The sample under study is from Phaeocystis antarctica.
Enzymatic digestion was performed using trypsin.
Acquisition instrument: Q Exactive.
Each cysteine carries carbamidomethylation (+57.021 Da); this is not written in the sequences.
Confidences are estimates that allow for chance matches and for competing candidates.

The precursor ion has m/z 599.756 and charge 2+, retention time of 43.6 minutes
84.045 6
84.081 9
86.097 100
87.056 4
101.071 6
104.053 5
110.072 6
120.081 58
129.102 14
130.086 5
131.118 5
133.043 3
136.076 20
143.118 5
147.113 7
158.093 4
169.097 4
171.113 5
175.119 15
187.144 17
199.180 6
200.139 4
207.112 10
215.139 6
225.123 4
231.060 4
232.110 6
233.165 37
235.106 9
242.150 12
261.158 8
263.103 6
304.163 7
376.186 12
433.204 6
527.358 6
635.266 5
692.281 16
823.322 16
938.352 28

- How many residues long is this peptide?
  A total of 10 residues.

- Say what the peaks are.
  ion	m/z
E-H2O immonium	84.05
L/I immonium	86.10
M immonium	104.05
F immonium	120.08
y1-NH3	158.09
y1	175.12
a2	233.17
internal FD-CO	235.11
b2	261.16
internal FD	263.10
y2	304.16
b3	376.19
y3	433.20
y5	635.27
y6	692.28
y7	823.32
y8	938.35

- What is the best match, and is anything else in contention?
  LFDMGSDEER, almost certain

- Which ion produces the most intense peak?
  The m/z 86.097 peak is L/I immonium, meaning the immonium ion of leucine or isoleucine.

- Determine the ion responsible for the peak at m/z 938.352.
  For m/z 938.352, the assignment is y8: the last 8 residues (DMGSDEER), charge 1+.